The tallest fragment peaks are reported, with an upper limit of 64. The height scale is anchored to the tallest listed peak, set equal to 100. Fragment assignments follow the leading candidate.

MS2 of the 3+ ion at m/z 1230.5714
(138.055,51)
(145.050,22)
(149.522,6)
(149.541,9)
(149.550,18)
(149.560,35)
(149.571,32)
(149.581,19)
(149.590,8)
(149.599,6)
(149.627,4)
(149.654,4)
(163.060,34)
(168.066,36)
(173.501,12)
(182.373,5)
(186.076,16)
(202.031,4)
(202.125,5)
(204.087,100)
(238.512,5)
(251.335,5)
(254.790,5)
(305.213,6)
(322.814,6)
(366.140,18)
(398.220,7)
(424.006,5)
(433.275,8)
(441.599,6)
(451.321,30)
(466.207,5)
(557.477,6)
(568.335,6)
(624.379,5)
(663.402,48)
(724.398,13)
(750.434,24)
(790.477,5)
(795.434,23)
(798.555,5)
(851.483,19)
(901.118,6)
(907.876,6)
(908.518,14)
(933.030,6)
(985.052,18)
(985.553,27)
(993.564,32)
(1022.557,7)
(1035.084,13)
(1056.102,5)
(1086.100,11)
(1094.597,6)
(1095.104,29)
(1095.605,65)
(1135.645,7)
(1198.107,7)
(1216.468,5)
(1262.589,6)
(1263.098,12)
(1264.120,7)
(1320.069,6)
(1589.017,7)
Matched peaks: 451.321 y1, 663.402 y3, 750.434 y4, 851.483 y5, 433.275 b2, 724.398 b4, 795.434 b5, 908.518 b6, 1022.557 b7, 1135.645 b8, 138.055 HexNAc fragment oxonium, 168.066 HexNAc-2H2O oxonium, 186.076 HexNAc-H2O oxonium, 204.087 HexNAc oxonium, 366.140 HexHexNAc oxonium, 993.564 Y0++, 1095.104 Y1++, 305.213 whole tag, 1095.605 Y1++ isotope
Peptide: (+304.21)-GAYQALN(+1702.58)LTSPDK(+304.21) via the M+1 peak
Conf.: 90%
Other possibilities: none
Molecular formula: C140[13C]14H252N20[15N]4O77; Theoretical neutral mass: 3687.6892 Da; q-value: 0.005; Neutral mass: 3688.692 Da (M+1 peak); Order not fixed by the main ion series: G1-A2, Y3-Q4, P11-D12

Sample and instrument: Organism: Mus musculus. The protease here was trypsin. Instrument: Orbitrap Fusion; fragmentation: HCD.